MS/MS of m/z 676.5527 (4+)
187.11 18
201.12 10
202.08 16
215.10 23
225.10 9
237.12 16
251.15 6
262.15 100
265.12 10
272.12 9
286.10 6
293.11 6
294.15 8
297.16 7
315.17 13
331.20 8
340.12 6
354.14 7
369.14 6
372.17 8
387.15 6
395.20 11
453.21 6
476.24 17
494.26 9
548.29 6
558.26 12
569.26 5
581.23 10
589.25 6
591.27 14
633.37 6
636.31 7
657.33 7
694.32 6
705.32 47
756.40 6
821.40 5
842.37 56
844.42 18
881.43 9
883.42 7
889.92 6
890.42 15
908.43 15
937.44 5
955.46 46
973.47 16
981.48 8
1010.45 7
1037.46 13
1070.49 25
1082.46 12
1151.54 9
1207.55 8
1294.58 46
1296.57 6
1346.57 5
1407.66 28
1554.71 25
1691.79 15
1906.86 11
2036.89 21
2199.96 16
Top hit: VDSTTYEESHFISHDIHNDVDSR, confident
Mods: none
Calculated mass: 2702.1845 Da
Error: -1.0 ppm
Explained intensity: 66%
Backbone bonds with an ion: 16 of 22
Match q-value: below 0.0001
From protein: Erythrocyte membrane protein, putative (A0A5K4F7L8)
Residues: 1624-1646
Species: Schistosoma mansoni
Observed mass: 2702.182 Da
Fragment assignments: [(262.15, "y2"), (476.24, "y4"), (591.27, "y5"), (705.32, "y6"), (842.37, "y7"), (955.46, "y8"), (1070.49, "y9"), (1207.55, "y10"), (1294.58, "y11"), (1407.66, "y12"), (1554.71, "y13"), (1691.79, "y14"), (889.92, "y15 2+"), (2036.89, "y17"), (2199.96, "y18"), (215.10, "b2"), (937.44, "y8-H2O"), (1010.45, "y17-NH3 2+"), (187.11, "a2"), (201.12, "int(IS)"), (225.10, "int(SH)"), (237.12, "int(TY-CO)"), (251.15, "int(IH)"), (265.12, "int(TY)"), (293.11, "int(YE)"), (340.12, "int(SHD)"), (354.14, "int(ESH)"), (372.17, "int(SHF)"), (453.21, "int(ISHD)")]

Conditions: The sample was sourced from Schistosoma mansoni. The sample: material: male head; time: adult, 45 days after mouse infection; sex: male. The protein sample was treated with trypsin for digestion.